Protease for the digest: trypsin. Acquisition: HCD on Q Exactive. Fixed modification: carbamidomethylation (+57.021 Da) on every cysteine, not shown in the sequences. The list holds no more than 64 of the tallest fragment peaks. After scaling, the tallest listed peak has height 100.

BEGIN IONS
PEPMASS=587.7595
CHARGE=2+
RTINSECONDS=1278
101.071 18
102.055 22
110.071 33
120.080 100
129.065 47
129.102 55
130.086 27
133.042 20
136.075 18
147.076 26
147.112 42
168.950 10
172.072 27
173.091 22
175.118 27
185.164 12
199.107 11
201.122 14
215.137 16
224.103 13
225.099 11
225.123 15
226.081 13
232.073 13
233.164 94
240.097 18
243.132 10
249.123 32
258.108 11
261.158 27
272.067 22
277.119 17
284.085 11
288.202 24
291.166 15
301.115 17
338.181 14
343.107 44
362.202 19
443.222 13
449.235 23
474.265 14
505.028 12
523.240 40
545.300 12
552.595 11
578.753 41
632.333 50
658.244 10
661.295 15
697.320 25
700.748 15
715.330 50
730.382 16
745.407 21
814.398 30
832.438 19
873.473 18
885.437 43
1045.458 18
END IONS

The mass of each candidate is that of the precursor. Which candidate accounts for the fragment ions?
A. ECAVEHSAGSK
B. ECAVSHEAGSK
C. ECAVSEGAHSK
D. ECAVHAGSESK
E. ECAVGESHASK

The peptide is ECAVEHSAGSK (A). b and y ion matches: 11 for A, 9 for B, 7 for C, 7 for D and 7 for E.

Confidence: high, 99%
Marked peaks: a1 102.055, imm. H 110.071, y1-H2O 129.102, y1-NH3 130.086, imm. C(cam) 133.042, y1 147.112, y5 2+ 225.123, b2-H2O 272.067, y3 291.166, b3-H2O 343.107, y4 362.202, y9 2+ 443.222, y5 449.235, y10 2+ 523.240, precursor-H2O 2+ 578.753, y7-H2O 697.320, y7 715.330, y8 814.398, y9 885.437, y10 1045.458